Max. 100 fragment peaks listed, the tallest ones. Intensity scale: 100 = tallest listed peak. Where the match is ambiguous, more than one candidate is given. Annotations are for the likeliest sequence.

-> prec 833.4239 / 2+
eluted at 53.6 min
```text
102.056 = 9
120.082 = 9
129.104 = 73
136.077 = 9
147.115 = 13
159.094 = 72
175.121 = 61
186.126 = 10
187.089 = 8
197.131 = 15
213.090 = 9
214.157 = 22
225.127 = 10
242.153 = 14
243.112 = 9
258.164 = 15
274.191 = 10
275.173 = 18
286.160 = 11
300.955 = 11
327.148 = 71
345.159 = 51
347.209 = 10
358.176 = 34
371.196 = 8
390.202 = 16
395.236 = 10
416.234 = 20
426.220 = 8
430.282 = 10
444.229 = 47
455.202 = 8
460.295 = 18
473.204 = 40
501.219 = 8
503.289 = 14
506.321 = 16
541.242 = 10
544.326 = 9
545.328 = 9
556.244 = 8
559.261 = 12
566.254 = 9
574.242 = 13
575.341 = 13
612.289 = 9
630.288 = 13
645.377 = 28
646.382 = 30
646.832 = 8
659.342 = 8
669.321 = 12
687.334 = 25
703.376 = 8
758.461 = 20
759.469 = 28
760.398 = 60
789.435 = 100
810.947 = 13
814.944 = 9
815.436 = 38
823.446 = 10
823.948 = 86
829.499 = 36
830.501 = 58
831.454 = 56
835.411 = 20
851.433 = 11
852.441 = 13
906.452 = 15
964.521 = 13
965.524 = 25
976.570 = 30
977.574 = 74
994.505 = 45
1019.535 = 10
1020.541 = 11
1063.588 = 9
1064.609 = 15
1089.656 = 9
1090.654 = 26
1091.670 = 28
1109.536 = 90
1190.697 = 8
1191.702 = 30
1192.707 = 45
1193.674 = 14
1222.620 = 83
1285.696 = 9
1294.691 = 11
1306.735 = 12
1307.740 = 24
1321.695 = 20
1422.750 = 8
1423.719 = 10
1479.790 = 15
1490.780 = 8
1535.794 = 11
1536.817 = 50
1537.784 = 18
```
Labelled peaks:
- 1109.54: y10
- 1222.62: y11
- 159.09: imm. W
- 327.15: b3-H2O
- 175.12: y1
- 760.40: y7
- 831.45: y8
- 345.16: b3
- 444.23: b4
- 994.51: y9
- 416.23: a4
- 1321.70: y12
- 835.41: b7
- 460.30: y4
- 906.45: b8
- 347.21: y3
- 136.08: imm. Y
- 703.38: y6
- 426.22: b4-H2O
Candidate peptides: {"GTWVIDYAGQDLTAR": 0.99}
Modifications: none | Monoisotopic mass: 1664.8158 Da | Bonds covered: 10 of 14 | Order not fixed by the main ion series: G1-W3, Q10-D11, T13-A14

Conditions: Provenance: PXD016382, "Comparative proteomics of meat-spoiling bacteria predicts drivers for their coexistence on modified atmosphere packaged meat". Experimental condition: material: bacterial cells; medium: meat simulation medium; time: exponential growth phase. The proteins underwent trypsin digestion. Instrument: Q Exactive HF-X; fragmentation: HCD.